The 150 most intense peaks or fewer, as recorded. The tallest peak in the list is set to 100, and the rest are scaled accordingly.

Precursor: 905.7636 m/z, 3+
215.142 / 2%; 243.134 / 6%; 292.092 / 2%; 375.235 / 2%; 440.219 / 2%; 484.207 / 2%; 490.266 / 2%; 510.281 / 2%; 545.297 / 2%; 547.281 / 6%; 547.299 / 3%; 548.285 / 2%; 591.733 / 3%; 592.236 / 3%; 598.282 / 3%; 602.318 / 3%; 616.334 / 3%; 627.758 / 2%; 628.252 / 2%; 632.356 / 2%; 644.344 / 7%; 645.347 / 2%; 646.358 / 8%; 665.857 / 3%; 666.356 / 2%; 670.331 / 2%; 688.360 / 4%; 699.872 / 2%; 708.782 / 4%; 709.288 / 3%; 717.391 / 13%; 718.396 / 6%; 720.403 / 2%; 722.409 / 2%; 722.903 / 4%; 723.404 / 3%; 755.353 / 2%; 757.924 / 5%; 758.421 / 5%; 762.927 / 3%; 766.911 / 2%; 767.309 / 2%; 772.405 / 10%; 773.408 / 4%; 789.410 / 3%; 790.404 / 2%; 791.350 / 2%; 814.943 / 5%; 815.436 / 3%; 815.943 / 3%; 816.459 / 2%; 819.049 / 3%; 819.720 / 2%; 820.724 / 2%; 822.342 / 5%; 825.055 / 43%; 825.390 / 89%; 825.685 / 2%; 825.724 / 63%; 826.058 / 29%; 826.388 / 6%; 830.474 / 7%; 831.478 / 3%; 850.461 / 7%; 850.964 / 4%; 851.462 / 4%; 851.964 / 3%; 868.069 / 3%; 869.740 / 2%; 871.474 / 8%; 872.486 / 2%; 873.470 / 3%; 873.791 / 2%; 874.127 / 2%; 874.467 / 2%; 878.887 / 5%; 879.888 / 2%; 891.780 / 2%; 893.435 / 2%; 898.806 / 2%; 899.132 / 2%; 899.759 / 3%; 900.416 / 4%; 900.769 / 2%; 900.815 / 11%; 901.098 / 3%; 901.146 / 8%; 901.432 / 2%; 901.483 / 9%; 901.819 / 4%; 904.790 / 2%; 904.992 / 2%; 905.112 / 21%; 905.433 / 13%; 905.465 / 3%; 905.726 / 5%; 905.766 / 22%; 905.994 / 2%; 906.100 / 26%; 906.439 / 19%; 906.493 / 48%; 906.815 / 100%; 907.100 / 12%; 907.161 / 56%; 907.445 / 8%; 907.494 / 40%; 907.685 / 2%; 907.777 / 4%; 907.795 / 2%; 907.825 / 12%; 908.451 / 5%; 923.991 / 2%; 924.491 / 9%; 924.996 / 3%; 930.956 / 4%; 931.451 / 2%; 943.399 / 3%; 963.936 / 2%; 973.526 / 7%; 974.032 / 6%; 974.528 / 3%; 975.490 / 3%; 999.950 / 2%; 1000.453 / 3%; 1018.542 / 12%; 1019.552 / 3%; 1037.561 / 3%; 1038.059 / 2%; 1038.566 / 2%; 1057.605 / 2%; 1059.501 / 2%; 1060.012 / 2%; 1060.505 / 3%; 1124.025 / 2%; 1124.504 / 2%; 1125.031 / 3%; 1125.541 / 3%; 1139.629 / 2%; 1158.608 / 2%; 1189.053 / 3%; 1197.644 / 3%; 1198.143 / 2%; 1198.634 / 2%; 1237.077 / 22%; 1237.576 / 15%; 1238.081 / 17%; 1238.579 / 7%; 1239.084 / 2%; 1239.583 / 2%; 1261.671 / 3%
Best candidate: LEPEEQEDMWHAYNLIAVGDSLR [0.99]
Molecular formula: C119H179N31O40S
Precursor error: +1.6 ppm
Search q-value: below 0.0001
Order taken from the database: P3-E4, Q6-E7, D8-Y13, N14-L15, S21-R23
Annotated peaks:
y21³⁺ 13C: 825.390
y21³⁺ 13C2: 825.724
y21³⁺: 825.055
y21³⁺ 13C3: 826.058
parent³⁺ 13C: 906.100
parent³⁺: 905.766
y21²⁺: 1237.077
parent³⁺ 13C2: 906.439
y21²⁺ 13C2: 1238.081
y21²⁺ 13C: 1237.576
y7: 717.391
y6: 646.358
y21²⁺ 13C3: 1238.579
y8: 830.474
y5: 547.281
y7 13C: 718.396
b2: 243.134
y16²⁺: 930.956
b5: 598.282
y22³⁺: 868.069
y18²⁺ 13C2: 1060.505
y11-NH3²⁺: 602.318
y8 13C: 831.478
b16²⁺ 13C: 1000.453
parent-H2O³⁺: 899.759
b15²⁺: 943.399
y18²⁺: 1059.501
y3: 375.235
y5 13C: 548.285
y16²⁺ 13C: 931.451
y10: 1057.605
a2: 215.142
y18²⁺ 13C: 1060.012
b16²⁺: 999.950
y19²⁺: 1124.025
y4: 490.266

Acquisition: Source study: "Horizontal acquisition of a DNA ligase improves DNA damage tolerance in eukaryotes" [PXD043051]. The sample comes from Adineta vaga. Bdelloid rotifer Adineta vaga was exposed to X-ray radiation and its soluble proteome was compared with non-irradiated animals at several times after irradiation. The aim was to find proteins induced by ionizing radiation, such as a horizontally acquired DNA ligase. Sample conditions: material: whole animal soluble protein extract. The digest was prepared with trypsin. Tandem mass spectra were obtained on timsTOF Pro.